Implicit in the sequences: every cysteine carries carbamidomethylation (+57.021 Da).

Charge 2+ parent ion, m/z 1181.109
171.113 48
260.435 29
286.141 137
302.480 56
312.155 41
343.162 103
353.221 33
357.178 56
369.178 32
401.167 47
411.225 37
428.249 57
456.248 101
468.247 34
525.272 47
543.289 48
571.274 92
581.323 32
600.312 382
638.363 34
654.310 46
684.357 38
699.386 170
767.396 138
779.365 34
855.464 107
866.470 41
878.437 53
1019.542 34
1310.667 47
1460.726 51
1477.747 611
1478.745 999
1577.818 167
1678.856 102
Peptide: AVDGIDLTVPAGSFYGVVGPNGAGK, very likely
Elemental formula: C106H165N27O34
Monoisotopic mass: 2360.2012 Da
Share of listed intensity explained: 78%
Bonds covered: 11 of 24
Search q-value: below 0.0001
Peak labels:
b2+ 171.113
b3+ 286.141
b4+ 343.162
VVGP internal 353.221
DGID internal 401.167
a5+ 428.249
b5+ 456.248
y6+ 543.289
b6+ 571.274
y7+ 600.312
b7+ 684.357
y8+ 699.386
b8-H2O+ 767.396
y10+ 855.464
b9-H2O+ 866.470
y16-NH3+ 1460.726
y16+ 1477.747
y16+ isotope 1478.745

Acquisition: Sampled organism(s): Microbacterium sp. Conditions of this sample: strain: HG3. The enzyme used for digestion was trypsin. Spectra from Q Exactive HF.